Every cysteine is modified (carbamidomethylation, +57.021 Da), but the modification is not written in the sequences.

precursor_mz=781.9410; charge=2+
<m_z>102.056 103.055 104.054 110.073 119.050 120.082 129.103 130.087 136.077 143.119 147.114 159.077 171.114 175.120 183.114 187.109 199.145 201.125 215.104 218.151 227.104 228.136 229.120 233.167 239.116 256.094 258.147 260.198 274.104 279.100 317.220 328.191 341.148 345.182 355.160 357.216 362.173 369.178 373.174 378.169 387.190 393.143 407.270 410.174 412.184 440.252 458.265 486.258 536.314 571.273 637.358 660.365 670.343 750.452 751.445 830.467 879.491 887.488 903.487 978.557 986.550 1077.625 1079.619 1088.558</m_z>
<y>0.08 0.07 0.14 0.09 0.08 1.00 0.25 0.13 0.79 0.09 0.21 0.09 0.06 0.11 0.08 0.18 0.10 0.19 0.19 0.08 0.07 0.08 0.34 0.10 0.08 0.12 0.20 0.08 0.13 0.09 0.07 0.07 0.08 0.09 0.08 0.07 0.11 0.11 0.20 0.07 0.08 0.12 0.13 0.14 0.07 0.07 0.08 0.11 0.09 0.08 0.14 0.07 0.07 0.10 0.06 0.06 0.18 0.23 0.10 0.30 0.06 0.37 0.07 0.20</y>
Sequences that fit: {"IDTGVVVELTEFLK": "99%"}
Molecular formula: C72H119N15O23
Calculated mass: 1561.8603 Da
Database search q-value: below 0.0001
Organism: Candida albicans
Measured neutral mass: 1561.867 Da
Residues the ladder does not order: I1-D2, T3-G4
Assignments: 147.114 = y1 | 260.198 = y2 | 407.270 = y3 | 536.314 = y4 | 637.358 = y5 | 750.452 = y6 | 879.491 = y7 | 440.252 = y7^2 | 978.557 = y8 | 1077.625 = y9 | 229.120 = b2 | 387.190 = b4 | 486.258 = b5 | 129.103 = y1-H2O | 130.087 = y1-NH3 | 369.178 = b4-H2O | 201.125 = a2 | 458.265 = a5 | 256.094 = int. DTG-H2O | 258.147 = int. TGV | 274.104 = int. DTG | 328.191 = int. VVE | 357.216 = int. TGVV | 373.174 = int. DTGV | 378.169 = int. TEF | 102.056 = Imm-E | 120.082 = Imm-F
Probable co-eluting peptide: YDNLPENAFYMVGGIEDVVAK (3+, m/z 782.05): 218.151 = y2 | 279.100 = b2 | 317.220 = y3 | 393.143 = b3 | 660.365 = y6 | 830.467 = y8 | 887.488 = y9

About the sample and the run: The biological material was derived from Candida albicans. The sample: material: isolated mitochondria; extract: FASP trypsin digest. Digest: trypsin. Instrument: LTQ Orbitrap Elite, HCD.